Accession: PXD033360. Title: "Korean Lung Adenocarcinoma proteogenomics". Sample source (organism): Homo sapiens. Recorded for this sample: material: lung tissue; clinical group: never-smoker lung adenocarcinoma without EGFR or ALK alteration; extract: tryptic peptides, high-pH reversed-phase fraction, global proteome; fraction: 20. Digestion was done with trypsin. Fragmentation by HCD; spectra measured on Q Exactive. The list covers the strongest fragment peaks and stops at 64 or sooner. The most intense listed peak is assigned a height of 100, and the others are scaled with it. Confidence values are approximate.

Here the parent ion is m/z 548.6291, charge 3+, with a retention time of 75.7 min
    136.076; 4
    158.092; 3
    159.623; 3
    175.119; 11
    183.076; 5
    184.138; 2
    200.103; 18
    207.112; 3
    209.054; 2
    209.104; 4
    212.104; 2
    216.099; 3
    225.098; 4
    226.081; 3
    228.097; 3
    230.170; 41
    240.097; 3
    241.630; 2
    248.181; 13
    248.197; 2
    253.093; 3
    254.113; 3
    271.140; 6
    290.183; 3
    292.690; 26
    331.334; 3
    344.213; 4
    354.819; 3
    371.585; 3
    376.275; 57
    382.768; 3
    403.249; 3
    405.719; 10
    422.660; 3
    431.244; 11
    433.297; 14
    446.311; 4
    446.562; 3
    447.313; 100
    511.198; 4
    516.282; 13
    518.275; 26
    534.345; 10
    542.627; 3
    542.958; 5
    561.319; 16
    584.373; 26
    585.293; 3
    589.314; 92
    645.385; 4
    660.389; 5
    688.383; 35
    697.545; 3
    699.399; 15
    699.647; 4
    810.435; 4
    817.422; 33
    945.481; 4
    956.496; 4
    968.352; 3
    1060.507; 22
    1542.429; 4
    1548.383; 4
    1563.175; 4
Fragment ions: 376.275: y1 +K(+229.16), 447.313: y2 +A, 584.373: y3 +H, 292.690: y3++, 699.399: y4 +D, 956.496: y6 +EQ, 344.213: b1 +(+229.16)-N, 431.244: b2 +S, 518.275: b3 +S, 589.314: b4 +A, 688.383: b5 +V, 817.422: b6 +E, 945.481: b7 +Q, 1060.507: b8 +D, 810.435: y5-NH3, 405.719: y5-NH3++, 403.249: a2, 561.319: a4, 660.389: a5, 542.627: p-H2O+++, 542.958: p-NH3+++, 209.104: int. HA, 225.098: int. DH-CO, 253.093: int. DH, 230.170: whole tag
Proposed sequence: (+229.16)-NSSAVEQDHAK(+229.16)
Conf.: 0.99
PTMs: a TMT 6/10/11-plex tag on the N-terminus and a TMT 6/10/11-plex tag on K11
Monoisotopic mass: 1642.8680 Da
Error: -1.6 ppm
Cleavages seen: 10 of 10
Protein: CDKN2A-interacting protein (CDKN2AIP, Q9NXV6)
Protein positions: 150-160
Observed mass: 1642.865 Da